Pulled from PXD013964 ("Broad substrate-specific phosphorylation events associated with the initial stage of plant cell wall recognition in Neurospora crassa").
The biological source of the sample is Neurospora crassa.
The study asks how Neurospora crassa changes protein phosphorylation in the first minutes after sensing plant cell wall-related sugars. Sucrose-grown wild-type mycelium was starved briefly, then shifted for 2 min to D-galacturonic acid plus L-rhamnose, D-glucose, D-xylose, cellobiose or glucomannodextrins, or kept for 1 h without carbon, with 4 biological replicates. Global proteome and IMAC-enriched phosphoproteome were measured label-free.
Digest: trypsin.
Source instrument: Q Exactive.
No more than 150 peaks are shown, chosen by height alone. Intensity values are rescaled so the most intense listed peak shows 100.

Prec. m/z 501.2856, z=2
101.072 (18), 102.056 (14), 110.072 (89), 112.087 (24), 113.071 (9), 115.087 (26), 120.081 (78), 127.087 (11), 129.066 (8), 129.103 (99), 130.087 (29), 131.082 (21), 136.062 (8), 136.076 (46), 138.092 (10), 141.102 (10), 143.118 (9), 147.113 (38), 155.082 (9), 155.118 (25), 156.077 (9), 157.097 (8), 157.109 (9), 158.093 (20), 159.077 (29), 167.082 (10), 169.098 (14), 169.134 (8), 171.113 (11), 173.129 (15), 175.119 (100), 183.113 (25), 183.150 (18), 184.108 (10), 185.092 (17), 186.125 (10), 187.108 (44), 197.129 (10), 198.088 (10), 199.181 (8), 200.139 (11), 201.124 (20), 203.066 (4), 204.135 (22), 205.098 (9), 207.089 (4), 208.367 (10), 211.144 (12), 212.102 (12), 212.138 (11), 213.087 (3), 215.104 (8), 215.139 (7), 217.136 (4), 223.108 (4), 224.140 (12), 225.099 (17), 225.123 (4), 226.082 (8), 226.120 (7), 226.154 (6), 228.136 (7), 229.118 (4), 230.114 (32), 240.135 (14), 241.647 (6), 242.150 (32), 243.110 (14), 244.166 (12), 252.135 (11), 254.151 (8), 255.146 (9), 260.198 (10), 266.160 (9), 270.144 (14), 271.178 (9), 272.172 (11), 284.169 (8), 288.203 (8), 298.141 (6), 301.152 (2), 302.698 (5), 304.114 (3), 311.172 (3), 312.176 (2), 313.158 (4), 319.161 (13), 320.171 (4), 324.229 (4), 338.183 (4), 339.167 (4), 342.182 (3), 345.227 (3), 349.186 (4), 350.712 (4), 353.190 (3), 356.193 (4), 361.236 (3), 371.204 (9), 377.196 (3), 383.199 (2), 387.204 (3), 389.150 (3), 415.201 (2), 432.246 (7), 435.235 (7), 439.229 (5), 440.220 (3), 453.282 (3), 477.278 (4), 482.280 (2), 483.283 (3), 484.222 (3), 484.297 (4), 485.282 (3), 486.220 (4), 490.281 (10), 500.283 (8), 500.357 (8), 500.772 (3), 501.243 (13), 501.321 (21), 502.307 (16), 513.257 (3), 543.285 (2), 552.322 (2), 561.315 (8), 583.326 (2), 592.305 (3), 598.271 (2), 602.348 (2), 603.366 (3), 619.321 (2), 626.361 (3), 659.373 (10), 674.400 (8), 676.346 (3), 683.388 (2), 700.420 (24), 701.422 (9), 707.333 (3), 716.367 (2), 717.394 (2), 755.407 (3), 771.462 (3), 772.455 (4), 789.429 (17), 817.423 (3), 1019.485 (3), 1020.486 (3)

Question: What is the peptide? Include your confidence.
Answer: QTLGGILDGK
Assignment confidence: very strong, 99%

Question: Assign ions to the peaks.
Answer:
mz,ion
147.113,y1
204.135,y2
319.161,y3
432.246,y4
602.348,y6
659.373,y7
772.455,y8
230.114,b2
129.103,y1-H2O
130.087,y1-NH3
186.125,y2-H2O
187.108,y2-NH3
301.152,y3-H2O
212.102,b2-H2O
213.087,b2-NH3
439.229,b5-H2O
101.072,a1